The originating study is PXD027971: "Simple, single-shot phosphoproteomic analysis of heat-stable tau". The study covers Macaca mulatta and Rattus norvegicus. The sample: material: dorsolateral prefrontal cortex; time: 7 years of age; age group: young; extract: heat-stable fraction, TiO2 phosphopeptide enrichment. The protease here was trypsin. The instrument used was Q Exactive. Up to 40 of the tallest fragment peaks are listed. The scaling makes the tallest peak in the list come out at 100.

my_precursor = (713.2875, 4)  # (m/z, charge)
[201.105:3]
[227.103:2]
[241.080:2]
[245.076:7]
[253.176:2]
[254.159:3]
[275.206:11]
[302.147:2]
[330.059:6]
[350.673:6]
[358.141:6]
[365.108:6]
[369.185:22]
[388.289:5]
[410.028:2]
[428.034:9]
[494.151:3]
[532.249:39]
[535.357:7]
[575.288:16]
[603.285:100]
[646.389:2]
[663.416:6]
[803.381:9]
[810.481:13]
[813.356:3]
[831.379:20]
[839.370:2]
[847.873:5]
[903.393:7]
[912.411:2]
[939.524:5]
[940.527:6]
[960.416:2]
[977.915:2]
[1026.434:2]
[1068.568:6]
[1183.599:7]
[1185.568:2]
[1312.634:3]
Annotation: internal-DE = 245.076 | b2+ = 254.159 | y2+ = 275.206 | b5++ = 302.147 | b6++ = 350.673 | internal-PME = 358.141 | b3+ = 369.185 | y3+ = 388.289 | b4+ = 532.249 | y4+ = 535.357 | a5+ = 575.288 | b5+ = 603.285 | y5-NH3+ = 646.389 | y5+ = 663.416 | a7+ = 803.381 | y6+ = 810.481 | b7+ = 831.379 | y7+ = 939.524 | y7+ isotope = 940.527 | b8+ = 960.416 | y8+ = 1068.568 | y9+ = 1183.599 | y10+ = 1312.634
Match: RPDYAPMES(+79.97)S(+79.97)DEEDEEFQFIKK - 0.99
Modifications: phosphorylation on S9 and phosphorylation on S10; Mass error: +1.0 ppm; Intensity explained: 83%; Bond coverage: 16 of 21; Residues the ladder does not order: R1-P2, S9-E12